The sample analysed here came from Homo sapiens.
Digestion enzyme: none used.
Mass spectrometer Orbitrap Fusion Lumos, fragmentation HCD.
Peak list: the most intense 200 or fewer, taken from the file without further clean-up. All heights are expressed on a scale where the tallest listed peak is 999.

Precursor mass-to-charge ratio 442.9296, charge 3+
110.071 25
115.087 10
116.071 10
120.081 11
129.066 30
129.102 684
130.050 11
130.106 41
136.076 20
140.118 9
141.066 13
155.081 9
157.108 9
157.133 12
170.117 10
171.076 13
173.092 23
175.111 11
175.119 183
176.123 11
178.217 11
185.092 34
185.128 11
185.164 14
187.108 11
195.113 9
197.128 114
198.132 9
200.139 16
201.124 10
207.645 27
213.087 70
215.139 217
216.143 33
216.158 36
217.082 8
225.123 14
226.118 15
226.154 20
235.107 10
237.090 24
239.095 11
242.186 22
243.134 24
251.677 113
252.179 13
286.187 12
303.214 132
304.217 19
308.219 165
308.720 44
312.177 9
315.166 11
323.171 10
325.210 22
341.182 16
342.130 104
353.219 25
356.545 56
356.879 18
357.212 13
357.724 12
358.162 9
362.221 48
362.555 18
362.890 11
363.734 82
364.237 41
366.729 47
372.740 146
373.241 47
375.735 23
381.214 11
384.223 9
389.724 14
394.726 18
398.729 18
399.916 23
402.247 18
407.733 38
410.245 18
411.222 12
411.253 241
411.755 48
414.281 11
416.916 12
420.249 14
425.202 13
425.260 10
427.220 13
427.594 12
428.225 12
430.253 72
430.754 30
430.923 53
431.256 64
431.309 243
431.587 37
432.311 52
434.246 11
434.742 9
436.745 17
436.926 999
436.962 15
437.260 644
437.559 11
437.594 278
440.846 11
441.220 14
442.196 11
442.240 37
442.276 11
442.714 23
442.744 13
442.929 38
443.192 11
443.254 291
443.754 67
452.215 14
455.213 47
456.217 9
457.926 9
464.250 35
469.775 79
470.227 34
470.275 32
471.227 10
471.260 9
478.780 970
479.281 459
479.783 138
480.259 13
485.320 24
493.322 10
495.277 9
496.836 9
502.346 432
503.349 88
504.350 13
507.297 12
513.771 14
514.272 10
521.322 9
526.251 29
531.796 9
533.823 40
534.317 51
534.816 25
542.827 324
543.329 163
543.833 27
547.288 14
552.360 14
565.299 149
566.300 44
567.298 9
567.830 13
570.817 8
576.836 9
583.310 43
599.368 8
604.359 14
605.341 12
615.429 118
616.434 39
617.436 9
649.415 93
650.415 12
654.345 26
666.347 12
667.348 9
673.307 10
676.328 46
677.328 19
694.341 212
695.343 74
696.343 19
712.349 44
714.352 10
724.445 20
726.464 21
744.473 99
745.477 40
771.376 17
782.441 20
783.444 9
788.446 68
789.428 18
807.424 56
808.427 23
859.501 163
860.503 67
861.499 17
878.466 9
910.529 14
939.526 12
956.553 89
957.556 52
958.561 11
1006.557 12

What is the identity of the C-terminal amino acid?
Arginine, written R.

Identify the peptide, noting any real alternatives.
EIKPDELAKKR (confident, 99%)

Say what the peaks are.
* 436.926 = parent-H2O 3+
* 478.780 = y8 2+
* 437.260 = parent-H2O 3+ isotope
* 479.281 = y8 2+ isotope
* 502.346 = y4
* 542.827 = y9 2+
* 437.594 = parent-H2O 3+ 2nd isotope
* 431.309 = y3
* 215.139 = a2
* 694.341 = b6-H2O
* 175.119 = y1
* 308.219 = y5 2+
* 859.501 = y7
* 543.329 = y9 2+ isotope
* 565.299 = b5-H2O
* 372.740 = y6 2+
* 479.783 = y8 2+ 2nd isotope
* 303.214 = y2
* 615.429 = y5
* 251.677 = y4 2+
* 342.130 = int(PDE)
* 744.473 = y6
* 956.553 = y8
* 503.349 = y4 isotope
* 363.734 = y6-H2O 2+
* 469.775 = y8-H2O 2+
* 695.343 = b6-H2O isotope
* 430.253 = y7 2+
* 213.087 = int(PD)
* 860.503 = y7 isotope
* 807.424 = b7-H2O
* 432.311 = y3 isotope
* 957.556 = y8 isotope
* 534.317 = y9-NH3 2+
* 362.221 = y9 3+
* 455.213 = int(PDEL)
* 373.241 = y6 2+ isotope
* 308.720 = y5 2+ isotope
* 566.300 = b5-H2O isotope
* 712.349 = b6
* 583.310 = b5
* 364.237 = y6-H2O 2+ isotope
* 533.823 = y9-H2O 2+
* 745.477 = y6 isotope
* 616.434 = y5 isotope
* 442.929 = parent 3+
* 216.158 = y3 2+
* 470.227 = int(KPDE)
* 185.092 = int(PD-CO)
* 216.143 = a2 isotope
* 470.275 = y8-H2O 2+ isotope
* 430.754 = y7 2+ isotope
* 526.251 = int(PDELA)
* 207.645 = y3-NH3 2+
* 543.833 = y9 2+ 2nd isotope
* 654.345 = int(PDELAK)
* 353.219 = b3-H2O
* 534.816 = y9-NH3 2+ isotope
* 243.134 = b2
* 485.320 = y4-NH3
* 399.916 = y10 3+
* 808.427 = b7-H2O isotope
* 242.186 = int(IK)
* 726.464 = y6-H2O
* 226.154 = int(KP)
* 304.217 = y2 isotope
* 696.343 = b6-H2O 2nd isotope
* 362.555 = y9 3+ isotope
* 861.499 = y7 2nd isotope
* 341.182 = int(KPD)
* 200.139 = int(AK)
* 225.123 = b2-H2O
* 567.830 = b10-H2O 2+
* 252.179 = y4 2+ isotope
* 504.350 = y4 2nd isotope
* 157.133 = int(LA-CO)
* 286.187 = y2-NH3
* 1006.557 = b9-H2O
* 939.526 = y8-NH3
* 362.890 = y9 3+ 2nd isotope
* 176.123 = y1 isotope
* 414.281 = y3-NH3
* 185.128 = int(LA)
* 958.561 = y8 2nd isotope
* 471.227 = int(KPDE) isotope
* 157.108 = y1-H2O
* 576.836 = b10 2+
* 617.436 = y5 2nd isotope
* 456.217 = int(PDEL) isotope
* 878.466 = b8-H2O
* 358.162 = int(DEL)
* 599.368 = y10 2+